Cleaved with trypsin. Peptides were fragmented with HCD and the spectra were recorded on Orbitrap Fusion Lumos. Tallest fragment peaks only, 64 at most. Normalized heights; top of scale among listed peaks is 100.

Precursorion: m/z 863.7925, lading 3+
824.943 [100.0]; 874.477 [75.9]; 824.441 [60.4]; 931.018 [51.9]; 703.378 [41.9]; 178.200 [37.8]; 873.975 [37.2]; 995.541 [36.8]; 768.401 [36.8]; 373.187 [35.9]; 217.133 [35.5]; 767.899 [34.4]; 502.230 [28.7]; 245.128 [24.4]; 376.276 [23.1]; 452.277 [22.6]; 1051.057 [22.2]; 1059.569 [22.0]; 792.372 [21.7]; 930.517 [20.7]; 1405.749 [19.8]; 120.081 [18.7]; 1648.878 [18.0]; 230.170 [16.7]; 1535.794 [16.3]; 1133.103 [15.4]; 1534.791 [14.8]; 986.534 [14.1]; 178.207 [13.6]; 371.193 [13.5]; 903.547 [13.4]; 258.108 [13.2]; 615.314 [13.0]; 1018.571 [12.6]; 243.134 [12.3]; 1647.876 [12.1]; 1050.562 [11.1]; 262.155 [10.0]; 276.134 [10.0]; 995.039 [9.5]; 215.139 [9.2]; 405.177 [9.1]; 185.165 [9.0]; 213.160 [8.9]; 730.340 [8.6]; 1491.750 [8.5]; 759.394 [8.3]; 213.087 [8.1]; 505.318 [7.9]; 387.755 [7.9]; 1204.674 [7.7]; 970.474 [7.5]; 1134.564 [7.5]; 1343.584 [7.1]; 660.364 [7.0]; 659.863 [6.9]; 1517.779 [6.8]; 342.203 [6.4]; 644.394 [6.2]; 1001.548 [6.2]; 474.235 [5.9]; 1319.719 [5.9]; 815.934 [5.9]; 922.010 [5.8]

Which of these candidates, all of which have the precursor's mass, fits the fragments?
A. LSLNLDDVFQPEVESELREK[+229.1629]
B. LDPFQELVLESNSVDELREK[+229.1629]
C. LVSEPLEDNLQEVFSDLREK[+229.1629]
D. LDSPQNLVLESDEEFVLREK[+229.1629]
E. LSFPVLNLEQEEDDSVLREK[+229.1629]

The answer is B. b and y ion matches: 5 for A, 18 for B, 5 for C, 4 for D and 5 for E.

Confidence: near certain, 99%
Annotated peaks:
376.28  y1 +K[+229.1629]
505.32  y2 +E
387.76  y4^2 +LR
903.55  y5 +E
452.28  y5^2
1018.57  y6 +D
1204.67  y8 +SV
659.86  y9^2 +N
1405.75  y10 +S
703.38  y10^2
1534.79  y11 +E
767.90  y11^2
1647.88  y12 +L
824.44  y12^2
873.98  y13^2 +V
930.52  y14^2 +L
995.04  y15^2 +E
730.34  b6
644.39  y3-17
1001.55  y6-17
815.93  y12-17^2
922.01  y14-17^2
986.53  y15-17^2
1050.56  y16-17^2
342.20  int. ELV
371.19  int. QEL
373.19  int. PFQ
405.18  int. FQE
502.23  int. PFQE
615.31  int. PFQEL
120.08  Imm-F
230.17  intact tag
660.36  y9^2 iso1
768.40  y11^2 iso1
824.94  y12^2 iso1
874.48  y13^2 iso1
1051.06  y16-17^2 iso1
1535.79  y11 iso1
1648.88  y12 iso1